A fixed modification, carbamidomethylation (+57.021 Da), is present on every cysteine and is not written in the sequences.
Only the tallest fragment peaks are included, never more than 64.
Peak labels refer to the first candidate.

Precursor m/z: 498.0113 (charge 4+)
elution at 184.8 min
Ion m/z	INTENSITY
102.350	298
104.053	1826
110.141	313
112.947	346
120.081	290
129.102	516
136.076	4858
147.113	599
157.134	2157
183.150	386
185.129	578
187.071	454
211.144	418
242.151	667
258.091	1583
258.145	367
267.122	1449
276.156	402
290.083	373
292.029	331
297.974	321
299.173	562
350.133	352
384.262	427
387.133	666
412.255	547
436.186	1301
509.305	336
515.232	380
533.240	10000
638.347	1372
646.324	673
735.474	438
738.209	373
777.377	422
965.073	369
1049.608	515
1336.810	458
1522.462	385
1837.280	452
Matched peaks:
147.113,y1
276.156,y2
436.186,y3
533.240,y4
267.122,y4^2
646.324,y5
185.129,b2
242.151,b3
412.255,b5
509.305,b6
735.474,b8
1049.608,b11
129.102,y1-18
258.145,y2-18
515.232,y4-18
157.134,a2
384.262,a5
183.150,PL-28 internal
187.071,GE internal
211.144,PL internal
258.091,PC internal
290.083,CE internal
299.173,IQG internal
350.133,GEY internal
387.133,PCE internal
104.053,immonium M
136.076,immonium Y
Suggested sequence: AIGAVPLIQGEYMIPCEK 99%
Modified residues: only the fixed ones | Elemental formula: C89H145N21O26S2 | Theoretical neutral mass: 1988.0111 Da | Mass error: +2.5 ppm | Cleavages seen: 11 of 17 | Protein match: Cathepsin D (CTSD, P07339) | Protein positions: 314-331 | Protein's organism: Homo sapiens | Precursor neutral mass: 1988.016 Da | Order taken from the database: A1-I2, A4-V5, Q9-E11, Y12-M13

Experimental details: The sample under study is from Homo sapiens. Conditions of this sample: material: colorectal tissue, microdissected cells (FFPE); clinical group: normal mucosa. Digest: trypsin. Method used for fragmentation: HCD.